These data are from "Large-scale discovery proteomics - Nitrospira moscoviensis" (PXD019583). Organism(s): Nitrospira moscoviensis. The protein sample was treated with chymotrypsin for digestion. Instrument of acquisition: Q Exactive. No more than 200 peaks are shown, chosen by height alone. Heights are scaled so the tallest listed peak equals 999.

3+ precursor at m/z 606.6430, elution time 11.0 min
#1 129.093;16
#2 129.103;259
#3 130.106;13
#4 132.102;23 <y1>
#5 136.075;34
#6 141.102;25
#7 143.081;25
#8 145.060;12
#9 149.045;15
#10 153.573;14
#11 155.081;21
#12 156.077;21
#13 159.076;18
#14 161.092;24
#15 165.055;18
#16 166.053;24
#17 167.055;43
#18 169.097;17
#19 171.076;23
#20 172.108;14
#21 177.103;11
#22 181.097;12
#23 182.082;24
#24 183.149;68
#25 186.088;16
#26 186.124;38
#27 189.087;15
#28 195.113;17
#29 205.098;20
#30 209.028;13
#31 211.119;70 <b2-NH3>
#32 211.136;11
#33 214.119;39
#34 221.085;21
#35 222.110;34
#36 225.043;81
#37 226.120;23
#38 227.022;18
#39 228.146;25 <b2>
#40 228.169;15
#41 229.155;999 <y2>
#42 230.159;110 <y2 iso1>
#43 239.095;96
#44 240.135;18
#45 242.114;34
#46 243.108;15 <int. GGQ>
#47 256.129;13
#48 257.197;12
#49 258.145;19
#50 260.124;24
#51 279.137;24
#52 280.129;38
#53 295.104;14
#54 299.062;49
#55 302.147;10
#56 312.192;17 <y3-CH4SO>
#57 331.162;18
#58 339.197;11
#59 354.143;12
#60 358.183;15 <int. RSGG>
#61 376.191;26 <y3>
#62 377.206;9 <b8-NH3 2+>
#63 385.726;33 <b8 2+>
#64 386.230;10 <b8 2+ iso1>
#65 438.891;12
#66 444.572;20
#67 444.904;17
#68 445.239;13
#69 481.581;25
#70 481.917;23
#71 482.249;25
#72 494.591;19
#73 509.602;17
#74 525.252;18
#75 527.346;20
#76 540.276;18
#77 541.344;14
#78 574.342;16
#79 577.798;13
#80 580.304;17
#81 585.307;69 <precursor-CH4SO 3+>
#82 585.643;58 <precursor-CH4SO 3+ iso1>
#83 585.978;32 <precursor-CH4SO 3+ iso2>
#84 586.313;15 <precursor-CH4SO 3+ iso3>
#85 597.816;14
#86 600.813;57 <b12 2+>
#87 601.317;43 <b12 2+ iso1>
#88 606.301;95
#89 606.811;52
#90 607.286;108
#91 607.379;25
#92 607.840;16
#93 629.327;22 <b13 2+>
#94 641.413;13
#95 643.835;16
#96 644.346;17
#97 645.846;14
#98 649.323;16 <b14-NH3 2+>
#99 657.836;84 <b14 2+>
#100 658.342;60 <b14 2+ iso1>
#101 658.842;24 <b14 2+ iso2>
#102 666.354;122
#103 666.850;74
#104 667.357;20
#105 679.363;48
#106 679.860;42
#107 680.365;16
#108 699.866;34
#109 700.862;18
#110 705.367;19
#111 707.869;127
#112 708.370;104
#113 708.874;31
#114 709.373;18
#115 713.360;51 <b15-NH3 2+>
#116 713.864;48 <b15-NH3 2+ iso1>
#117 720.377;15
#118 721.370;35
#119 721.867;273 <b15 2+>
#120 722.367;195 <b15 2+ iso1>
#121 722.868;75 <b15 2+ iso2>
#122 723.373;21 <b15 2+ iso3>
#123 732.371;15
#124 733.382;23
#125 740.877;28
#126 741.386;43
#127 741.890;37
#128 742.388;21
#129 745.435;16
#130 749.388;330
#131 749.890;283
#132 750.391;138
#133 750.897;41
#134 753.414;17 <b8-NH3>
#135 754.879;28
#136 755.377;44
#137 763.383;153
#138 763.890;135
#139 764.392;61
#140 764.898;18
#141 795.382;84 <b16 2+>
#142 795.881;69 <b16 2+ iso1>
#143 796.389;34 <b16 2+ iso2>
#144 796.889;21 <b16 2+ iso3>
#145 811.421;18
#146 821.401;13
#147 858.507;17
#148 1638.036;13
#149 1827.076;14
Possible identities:
* ARSGGGKRPGFEGGQM[Oxidation]PL: 90%
Mods: oxidation on M16
Calculated monoisotopic mass: 1816.9003 Da
Error: +3.8 ppm
Bonds covered: 8 of 17